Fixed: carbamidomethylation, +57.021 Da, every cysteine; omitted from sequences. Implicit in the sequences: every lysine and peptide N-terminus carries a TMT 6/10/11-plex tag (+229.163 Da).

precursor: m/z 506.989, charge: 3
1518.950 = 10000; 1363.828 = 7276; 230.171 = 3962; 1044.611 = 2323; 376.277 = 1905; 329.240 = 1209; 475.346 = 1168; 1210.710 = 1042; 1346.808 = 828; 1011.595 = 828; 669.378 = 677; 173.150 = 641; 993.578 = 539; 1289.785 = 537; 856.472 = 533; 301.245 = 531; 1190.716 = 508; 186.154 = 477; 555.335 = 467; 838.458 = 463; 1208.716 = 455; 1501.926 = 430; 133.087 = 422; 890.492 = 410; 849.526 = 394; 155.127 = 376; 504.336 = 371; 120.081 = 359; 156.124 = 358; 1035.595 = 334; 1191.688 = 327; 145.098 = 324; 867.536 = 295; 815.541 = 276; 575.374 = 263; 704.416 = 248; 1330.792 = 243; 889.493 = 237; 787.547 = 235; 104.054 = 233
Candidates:
* VKENDVK: 95%
Explained intensity: 53% | Cleavages seen: 4 of 6 | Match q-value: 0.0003 | Protein's organism: Cupriavidus necator | Peptide ends: one end was not made by the enzyme | Stretches of unproven order: K2-E3, N4-D5
Peaks accounted for:
1518.950: parent
230.171: whole tag
1044.611: b5
376.277: y1
329.240: b1
475.346: y2
301.245: a1
1190.716: y6
815.541: b3
704.416: y4
787.547: a3

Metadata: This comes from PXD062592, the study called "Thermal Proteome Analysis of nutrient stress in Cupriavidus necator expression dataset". The sample originates from Cupriavidus necator H16. Recorded for this sample: strain: H16; material: cells. Digestion: trypsin. Instrument = Q Exactive. Where isotope peaks gave a fragment's charge, it was converted to its singly charged m/z.